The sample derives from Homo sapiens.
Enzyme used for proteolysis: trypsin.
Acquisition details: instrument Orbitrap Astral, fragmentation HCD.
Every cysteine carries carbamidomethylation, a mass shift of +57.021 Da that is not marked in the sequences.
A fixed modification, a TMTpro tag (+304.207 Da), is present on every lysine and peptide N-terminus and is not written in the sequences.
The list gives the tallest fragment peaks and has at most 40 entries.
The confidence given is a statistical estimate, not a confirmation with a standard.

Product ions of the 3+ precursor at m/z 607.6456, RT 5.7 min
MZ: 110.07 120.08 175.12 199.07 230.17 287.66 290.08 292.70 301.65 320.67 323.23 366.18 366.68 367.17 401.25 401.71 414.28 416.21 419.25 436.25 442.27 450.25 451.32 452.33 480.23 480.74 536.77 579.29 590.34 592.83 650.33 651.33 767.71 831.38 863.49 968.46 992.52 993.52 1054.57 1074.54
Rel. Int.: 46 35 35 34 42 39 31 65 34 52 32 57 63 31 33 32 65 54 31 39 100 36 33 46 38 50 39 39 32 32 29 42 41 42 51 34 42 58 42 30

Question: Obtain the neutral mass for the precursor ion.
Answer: 1819.915 Da. Working: subtract the proton mass 1.00728 from the m/z, then multiply by 3.

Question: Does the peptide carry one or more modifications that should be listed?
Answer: Negative.

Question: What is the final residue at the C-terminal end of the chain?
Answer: The residue is arginine (R).

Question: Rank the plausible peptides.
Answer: {"HCEVELVAEGAFR": "99%"}

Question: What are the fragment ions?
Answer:
442.27 → b1
414.28 → a1
366.18 → b3^2+
110.07 → H immonium
579.29 → y5
536.77 → b6^2+
480.23 → b5^2+
450.25 → y4
120.08 → F immonium
175.12 → y1
301.65 → b2^2+
650.33 → y6